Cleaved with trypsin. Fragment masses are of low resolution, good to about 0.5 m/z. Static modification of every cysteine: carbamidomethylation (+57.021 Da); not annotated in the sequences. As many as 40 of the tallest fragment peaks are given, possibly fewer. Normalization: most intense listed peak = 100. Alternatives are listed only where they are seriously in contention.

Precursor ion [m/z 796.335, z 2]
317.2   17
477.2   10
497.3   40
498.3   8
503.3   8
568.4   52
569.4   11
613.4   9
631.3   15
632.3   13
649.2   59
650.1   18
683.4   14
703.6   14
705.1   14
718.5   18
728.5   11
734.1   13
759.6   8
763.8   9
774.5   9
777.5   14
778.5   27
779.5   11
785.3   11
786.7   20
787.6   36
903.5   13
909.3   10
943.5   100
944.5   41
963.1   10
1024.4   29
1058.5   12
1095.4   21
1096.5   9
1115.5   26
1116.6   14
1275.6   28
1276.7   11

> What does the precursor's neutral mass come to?
The expression (m/z − 1.00728) × 2 evaluates to 1590.655 Da.

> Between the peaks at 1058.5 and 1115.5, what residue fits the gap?
Gap 57.0: glycine (G), residue mass 57.0.

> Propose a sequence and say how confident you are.
CGVCGDPYDAPQPR (very high, 99%)

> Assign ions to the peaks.
497.3 -> y4, 568.4 -> y5, 683.4 -> y6, 943.5 -> y8, 1058.5 -> y9, 1115.5 -> y10, 1275.6 -> y11, 317.2 -> b3, 477.2 -> b4, 649.2 -> b6, 909.3 -> b8, 1024.4 -> b9, 1095.4 -> b10, 631.3 -> b6-H2O, 787.6 -> precursor-H2O++, 498.3 -> y4 iso1, 569.4 -> y5 iso1, 650.1 -> b6 iso1, 944.5 -> y8 iso1, 1096.5 -> b10 iso1, 1116.6 -> y10 iso1, 1276.7 -> y11 iso1

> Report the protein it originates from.
Chitin-binding type-4 domain-containing protein (A0A8W8IQ91), residues 64 to 77 (other genes whose proteins hold it: 1).

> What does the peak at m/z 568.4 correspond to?
m/z 568.4 corresponds to y5, i.e. the last 5 residues (APQPR), charge 1+.

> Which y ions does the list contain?
y4, y5, y6, y8, y9, y10 and y11.